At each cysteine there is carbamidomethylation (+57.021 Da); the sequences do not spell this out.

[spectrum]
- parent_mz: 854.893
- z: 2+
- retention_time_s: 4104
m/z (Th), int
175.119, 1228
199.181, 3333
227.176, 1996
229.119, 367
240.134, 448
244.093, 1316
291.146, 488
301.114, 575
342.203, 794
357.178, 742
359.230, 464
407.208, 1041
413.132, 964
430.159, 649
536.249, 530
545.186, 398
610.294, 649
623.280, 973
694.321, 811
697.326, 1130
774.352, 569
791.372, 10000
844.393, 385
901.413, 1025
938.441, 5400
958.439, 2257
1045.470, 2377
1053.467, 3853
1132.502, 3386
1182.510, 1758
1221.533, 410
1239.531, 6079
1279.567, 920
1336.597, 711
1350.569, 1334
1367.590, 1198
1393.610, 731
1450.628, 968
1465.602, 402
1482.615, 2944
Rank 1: ILDQGEDFPASEMTR
ID confidence: 0.99
Share of listed intensity explained: 73%
Backbone bonds with an ion: 12 of 14
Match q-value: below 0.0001
Protein: Endoplasmic reticulum resident protein 29 (ERP29, P30040)
Residues: 209-223
Protein's organism: Homo sapiens
Measured neutral mass: 1707.771 Da
Assigned peaks: 175.119 = y1; 407.208 = y3; 536.249 = y4; 623.280 = y5; 694.321 = y6; 791.372 = y7; 938.441 = y8; 1053.467 = y9; 1182.510 = y10; 1239.531 = y11; 1367.590 = y12; 1482.615 = y13; 227.176 = b2; 342.203 = b3; 774.352 = y7-NH3; 1350.569 = y12-NH3; 1465.602 = y13-NH3; 199.181 = a2; 229.119 = LD internal; 244.093 = DQ internal; 301.114 = DQG internal; 357.178 = LDQ internal; 430.159 = DQGE internal
Probably co-isolated: GSLGGGFSSGGFSGGSFSR (2+, m/z 854.39): 610.294 = y6; 697.326 = y7; 844.393 = y8; 901.413 = y9; 958.439 = y10; 1045.470 = y11; 1132.502 = y12; 1279.567 = y13; 1336.597 = y14; 1393.610 = y15; 1450.628 = y16

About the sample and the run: The specimen is from Homo sapiens. Sample conditions: material: retinal pigment epithelium, organelle-enriched fraction; clinical group: early AMD (Minnesota Grading System stage 2). Enzyme used for proteolysis: trypsin. Note that the instrument was Orbitrap Fusion Lumos.